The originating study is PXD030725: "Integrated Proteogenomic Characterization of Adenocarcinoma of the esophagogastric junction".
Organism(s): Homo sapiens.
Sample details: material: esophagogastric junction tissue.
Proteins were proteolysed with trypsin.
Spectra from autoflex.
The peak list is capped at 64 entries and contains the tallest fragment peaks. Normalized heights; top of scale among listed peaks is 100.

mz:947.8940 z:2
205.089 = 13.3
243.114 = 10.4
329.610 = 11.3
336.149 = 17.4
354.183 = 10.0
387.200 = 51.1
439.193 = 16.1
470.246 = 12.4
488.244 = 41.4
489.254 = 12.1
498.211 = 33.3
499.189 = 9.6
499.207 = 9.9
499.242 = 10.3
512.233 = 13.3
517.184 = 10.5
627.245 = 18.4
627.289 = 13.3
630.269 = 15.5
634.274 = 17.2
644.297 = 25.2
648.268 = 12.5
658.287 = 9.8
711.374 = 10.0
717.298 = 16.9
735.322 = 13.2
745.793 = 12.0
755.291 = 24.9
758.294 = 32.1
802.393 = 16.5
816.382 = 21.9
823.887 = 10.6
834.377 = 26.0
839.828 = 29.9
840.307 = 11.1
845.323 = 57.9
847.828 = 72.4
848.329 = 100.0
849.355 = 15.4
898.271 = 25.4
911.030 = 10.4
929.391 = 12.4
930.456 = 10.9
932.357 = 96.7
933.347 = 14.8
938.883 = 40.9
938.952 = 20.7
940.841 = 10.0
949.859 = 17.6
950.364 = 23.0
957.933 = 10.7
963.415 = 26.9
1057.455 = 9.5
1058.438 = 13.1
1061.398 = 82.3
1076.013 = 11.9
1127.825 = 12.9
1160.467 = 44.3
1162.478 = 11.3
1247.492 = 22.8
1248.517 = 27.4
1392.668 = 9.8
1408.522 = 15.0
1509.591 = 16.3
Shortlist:
- SLWTC[Carbamidomethyl]SVESSMEYC[Carbamidomethyl]R | 0.99
Modifications: carbamidomethylation on C5 and carbamidomethylation on C14
Precursor mass error: +2.1 ppm
Cleavages seen: 11 of 14
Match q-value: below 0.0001
Protein match: Integrator complex subunit 13 (INTS13, Q9NVM9)
Position in protein: 50-64
Taxon: Homo sapiens
Measured neutral mass: 1893.773 Da
Labelled peaks:
m/z 387.200: b(3)
m/z 488.244: b(4)
m/z 498.211: y(3)
m/z 627.245: y(4)
m/z 630.269: b(5)-H2O
m/z 648.268: b(5)
m/z 717.298: b(6)-H2O
m/z 745.793: y(12)-H2O++
m/z 758.294: y(5)
m/z 834.377: b(7)
m/z 845.323: y(6)
m/z 847.828: y(13)++
m/z 848.329: y(13)++ iso1
m/z 932.357: y(7)
m/z 938.883: parent-H2O++
m/z 963.415: b(8)
m/z 1061.398: y(8)
m/z 1160.467: y(9)
m/z 1247.492: y(10)